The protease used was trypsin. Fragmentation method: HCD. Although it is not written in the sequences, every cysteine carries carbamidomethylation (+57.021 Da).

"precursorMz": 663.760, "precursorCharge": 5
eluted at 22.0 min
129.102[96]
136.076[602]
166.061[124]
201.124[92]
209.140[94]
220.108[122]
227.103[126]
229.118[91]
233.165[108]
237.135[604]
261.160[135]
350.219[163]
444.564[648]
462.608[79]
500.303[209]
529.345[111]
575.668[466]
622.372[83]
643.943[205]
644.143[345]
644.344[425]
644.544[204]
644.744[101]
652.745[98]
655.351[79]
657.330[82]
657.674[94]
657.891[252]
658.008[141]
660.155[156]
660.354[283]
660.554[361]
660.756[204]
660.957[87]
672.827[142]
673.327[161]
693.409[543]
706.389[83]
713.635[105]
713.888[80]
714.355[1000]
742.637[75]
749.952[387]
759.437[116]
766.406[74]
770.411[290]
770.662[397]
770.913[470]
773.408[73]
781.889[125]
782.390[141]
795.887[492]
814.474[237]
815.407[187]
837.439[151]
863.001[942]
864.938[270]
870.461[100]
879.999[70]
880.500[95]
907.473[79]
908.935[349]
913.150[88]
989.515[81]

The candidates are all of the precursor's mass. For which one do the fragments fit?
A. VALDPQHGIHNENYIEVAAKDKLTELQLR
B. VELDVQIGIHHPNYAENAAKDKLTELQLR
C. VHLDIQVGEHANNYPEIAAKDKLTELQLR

C - VHLDIQVGEHANNYPEIAAKDKLTELQLR.

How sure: 99%
Ions assigned: 136.08 -> immonium Y, 201.12 -> internal-LD-CO, 209.14 -> a2, 227.10 -> internal-PE, 229.12 -> internal-LD, 237.14 -> b2, 350.22 -> b3, 462.61 -> y12+++, 500.30 -> y13+++, 529.35 -> y4, 575.67 -> y15+++, 622.37 -> y10++, 643.94 -> y28^5, 644.14 -> y28^5 isotope, 644.34 -> y28^5 2nd isotope, 644.54 -> y28^5 3rd isotope, 657.33 -> b12++, 657.89 -> y11++, 660.16 -> parent-H2O^5, 660.35 -> parent-NH3^5, 660.55 -> parent-NH3^5 isotope, 660.76 -> parent-NH3^5 2nd isotope, 660.96 -> parent-NH3^5 3rd isotope, 693.41 -> y12++, 706.39 -> b6, 714.36 -> b13++, 749.95 -> y13++, 759.44 -> y6, 795.89 -> b14++, 814.47 -> y14++, 837.44 -> y22+++, 863.00 -> y15++, 870.46 -> y23+++, 908.94 -> b16++, 913.15 -> y24+++